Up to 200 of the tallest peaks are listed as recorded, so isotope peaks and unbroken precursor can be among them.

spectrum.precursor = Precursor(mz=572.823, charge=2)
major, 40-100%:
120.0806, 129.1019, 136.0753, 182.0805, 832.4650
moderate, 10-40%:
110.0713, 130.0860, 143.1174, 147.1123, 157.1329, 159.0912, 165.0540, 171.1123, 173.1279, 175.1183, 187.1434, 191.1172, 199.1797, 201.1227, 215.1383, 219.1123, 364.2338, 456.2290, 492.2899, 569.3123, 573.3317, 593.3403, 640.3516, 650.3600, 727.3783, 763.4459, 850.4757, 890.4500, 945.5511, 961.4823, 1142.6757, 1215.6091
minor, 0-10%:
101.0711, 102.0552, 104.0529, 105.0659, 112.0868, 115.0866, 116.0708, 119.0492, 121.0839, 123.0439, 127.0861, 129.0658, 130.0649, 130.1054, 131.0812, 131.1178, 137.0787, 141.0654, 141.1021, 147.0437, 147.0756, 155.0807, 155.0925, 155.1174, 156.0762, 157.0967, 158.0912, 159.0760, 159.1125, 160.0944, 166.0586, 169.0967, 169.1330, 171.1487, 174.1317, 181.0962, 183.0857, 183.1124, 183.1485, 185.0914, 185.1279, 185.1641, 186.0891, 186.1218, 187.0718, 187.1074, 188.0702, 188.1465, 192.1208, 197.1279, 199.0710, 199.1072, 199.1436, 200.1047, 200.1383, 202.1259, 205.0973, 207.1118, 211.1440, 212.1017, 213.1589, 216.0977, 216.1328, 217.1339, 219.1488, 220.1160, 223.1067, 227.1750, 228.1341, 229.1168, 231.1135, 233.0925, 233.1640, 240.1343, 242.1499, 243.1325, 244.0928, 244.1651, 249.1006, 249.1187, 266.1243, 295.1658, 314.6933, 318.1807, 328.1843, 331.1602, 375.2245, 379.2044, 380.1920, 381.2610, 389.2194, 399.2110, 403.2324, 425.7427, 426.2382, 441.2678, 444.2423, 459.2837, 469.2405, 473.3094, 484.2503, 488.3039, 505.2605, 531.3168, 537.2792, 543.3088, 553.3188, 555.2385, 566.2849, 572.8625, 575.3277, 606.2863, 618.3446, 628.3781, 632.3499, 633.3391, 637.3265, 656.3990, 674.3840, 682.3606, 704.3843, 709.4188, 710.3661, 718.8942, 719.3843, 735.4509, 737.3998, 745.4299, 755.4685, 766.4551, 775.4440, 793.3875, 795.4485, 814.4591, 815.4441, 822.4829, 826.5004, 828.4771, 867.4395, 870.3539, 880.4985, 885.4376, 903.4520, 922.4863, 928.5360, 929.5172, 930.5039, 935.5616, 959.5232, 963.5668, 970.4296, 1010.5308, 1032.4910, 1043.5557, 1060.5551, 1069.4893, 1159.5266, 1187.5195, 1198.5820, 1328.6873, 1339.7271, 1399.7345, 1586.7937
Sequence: LLHQTGLSLY, 99%
PTMs: none
Elemental formula: C53H85N13O15
Monoisotopic mass: 1143.6288 Da
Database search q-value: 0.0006
Neutral mass: 1143.631 Da
Termini: one end was not made by the enzyme
Assignments: 101.0711 imm(Q), 110.0713 imm(H), 136.0753 imm(Y), 137.0787 imm(Y) M+1, 182.0805 y1, 183.0857 y1 M+1, 199.1797 a2, 227.1750 b2, 295.1658 y2, 364.2338 b3, 425.7427 b8^2, 492.2899 b4, 575.3277 b5-H2O, 593.3403 b5, 632.3499 b6-H2O, 633.3391 b6-NH3, 650.3600 b6, 735.4509 a7, 745.4299 b7-H2O, 763.4459 b7, 822.4829 a8, 832.4650 b8-H2O, 850.4757 b8, 935.5616 a9, 945.5511 b9-H2O, 963.5668 b9

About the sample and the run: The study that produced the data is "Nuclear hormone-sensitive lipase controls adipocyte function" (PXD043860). The sample is from Homo sapiens. The study asks how nuclear hormone-sensitive lipase (HSL) controls adipocyte function, including which nuclear proteins HSL interacts with. Proteomics was used to identify HSL protein-protein interaction partners in adipocytes. The peptides result from digestion with trypsin. Analysis was carried out on Q Exactive. Processing: isotope clusters collapsed and converted to charge 1; other peaks left as measured.